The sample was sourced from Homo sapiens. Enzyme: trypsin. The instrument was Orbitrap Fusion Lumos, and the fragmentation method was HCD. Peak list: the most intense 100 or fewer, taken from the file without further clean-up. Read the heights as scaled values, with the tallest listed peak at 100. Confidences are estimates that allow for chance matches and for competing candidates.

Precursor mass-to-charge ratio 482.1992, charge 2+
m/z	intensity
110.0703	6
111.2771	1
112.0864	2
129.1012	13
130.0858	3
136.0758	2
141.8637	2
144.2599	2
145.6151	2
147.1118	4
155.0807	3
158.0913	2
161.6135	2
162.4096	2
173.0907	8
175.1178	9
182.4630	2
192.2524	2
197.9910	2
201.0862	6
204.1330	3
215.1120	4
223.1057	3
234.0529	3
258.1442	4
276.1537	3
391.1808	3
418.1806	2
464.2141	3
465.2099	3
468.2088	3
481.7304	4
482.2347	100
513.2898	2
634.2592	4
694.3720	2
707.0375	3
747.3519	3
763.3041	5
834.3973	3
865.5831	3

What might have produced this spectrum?
AEEGDADEK, very high, 99%

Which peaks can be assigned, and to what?
147.1118 [y1]; 276.1537 [y2]; 391.1808 [y3]; 634.2592 [y6]; 763.3041 [y7]; 201.0862 [b2]; 129.1012 [y1-H2O]; 130.0858 [y1-NH3]; 258.1442 [y2-H2O]; 173.0907 [a2]

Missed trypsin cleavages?
Count: 0.

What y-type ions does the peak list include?
y1, y2, y3, y6 and y7.

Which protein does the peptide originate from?
17S U2 SnRNP complex component HTATSF1 (HTATSF1, O43719), residues 663 to 671.